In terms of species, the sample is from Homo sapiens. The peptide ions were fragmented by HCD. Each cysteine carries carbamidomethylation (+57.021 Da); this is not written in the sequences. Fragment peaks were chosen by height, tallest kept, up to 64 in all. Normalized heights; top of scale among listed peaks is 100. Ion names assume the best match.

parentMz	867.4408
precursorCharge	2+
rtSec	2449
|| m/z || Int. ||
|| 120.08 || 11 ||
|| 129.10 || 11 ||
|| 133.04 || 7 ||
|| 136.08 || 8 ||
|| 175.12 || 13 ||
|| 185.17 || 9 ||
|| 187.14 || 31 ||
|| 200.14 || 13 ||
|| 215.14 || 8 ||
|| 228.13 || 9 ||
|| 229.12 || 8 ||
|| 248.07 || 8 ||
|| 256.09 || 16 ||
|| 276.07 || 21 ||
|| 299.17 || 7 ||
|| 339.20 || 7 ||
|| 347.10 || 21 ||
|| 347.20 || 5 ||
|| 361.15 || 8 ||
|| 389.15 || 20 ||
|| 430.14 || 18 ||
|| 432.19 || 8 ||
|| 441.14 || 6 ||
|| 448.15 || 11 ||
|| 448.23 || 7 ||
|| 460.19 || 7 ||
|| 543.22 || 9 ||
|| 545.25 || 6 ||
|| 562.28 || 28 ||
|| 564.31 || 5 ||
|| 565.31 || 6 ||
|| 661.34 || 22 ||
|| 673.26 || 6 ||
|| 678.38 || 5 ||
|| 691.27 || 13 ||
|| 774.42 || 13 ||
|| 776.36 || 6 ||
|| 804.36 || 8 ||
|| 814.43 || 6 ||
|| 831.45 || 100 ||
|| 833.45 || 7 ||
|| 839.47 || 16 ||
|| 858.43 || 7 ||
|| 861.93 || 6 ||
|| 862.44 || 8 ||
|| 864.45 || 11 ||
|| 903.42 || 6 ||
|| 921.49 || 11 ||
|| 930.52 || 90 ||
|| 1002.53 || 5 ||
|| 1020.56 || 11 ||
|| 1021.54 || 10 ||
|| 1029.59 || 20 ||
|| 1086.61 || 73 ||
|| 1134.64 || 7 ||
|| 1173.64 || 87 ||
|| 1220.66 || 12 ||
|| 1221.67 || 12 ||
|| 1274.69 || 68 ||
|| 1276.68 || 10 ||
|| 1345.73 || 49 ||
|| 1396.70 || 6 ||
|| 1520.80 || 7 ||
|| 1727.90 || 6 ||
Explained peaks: 133.04 imm(C(cam)), 175.12 y1, 229.12 b2, 248.07 int(N[+0.9840]C-CO), 276.07 int(N[+0.9840]C), 347.10 int(N[+0.9840]CA), 361.15 a3, 389.15 b3, 432.19 a4, 448.15 int(N[+0.9840]CAT), 448.23 y3, 460.19 b4, 543.22 b5-H2O, 545.25 y4-NH3, 562.28 y4, 661.34 y5, 774.42 y6, 776.36 a8, 804.36 b8, 814.43 y7-NH3, 831.45 y7, 858.43 precursor-H2O²⁺, 903.42 b9, 930.52 y8, 1029.59 y9, 1086.61 y10, 1173.64 y11, 1274.69 y12, 1345.73 y13
Likeliest peptide: IN[+0.9840]CATSGVVGLVNCLR - almost certain
Modifications: deamidation on N2 | Molecular formula: C71H124N22O24S2 | Precursor mass error: +4.0 ppm | Protein: Fatty acid synthase (FASN, P49327) | Location: 1446-1461 | Taxon: Homo sapiens | Residues the ladder does not order: I1-N2, C14-L15